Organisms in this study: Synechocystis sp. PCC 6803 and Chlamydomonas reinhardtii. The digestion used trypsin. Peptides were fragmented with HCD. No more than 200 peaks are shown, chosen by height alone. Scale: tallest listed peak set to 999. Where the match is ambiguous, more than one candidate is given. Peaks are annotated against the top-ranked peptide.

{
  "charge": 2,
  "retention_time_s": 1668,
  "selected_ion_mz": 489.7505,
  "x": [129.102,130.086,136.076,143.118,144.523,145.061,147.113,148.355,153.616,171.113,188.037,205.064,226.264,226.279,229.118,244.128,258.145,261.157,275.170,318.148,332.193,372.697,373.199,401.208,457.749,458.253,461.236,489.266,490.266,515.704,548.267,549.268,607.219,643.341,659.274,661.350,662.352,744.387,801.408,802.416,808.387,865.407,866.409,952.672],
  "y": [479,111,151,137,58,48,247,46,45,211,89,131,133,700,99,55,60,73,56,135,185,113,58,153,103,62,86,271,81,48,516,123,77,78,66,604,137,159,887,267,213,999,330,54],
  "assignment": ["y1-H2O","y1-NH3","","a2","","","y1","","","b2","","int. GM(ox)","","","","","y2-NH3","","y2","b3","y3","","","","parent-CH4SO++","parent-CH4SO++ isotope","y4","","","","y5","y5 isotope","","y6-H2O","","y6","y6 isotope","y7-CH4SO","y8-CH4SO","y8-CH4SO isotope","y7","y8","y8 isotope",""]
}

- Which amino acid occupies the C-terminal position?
  Lysine, i.e. K.

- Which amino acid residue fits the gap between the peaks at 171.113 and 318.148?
  The step is 147.035; methionine (M) with oxidation has residue mass 147.035 and matches it.

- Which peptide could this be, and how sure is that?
  IGM(ox)LSEGQK
P(correct): 99%

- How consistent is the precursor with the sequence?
  Expected m/z 489.7499; deviation +1.3 ppm.

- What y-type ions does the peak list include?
  y1, y2, y3, y4, y5, y6, y7 and y8.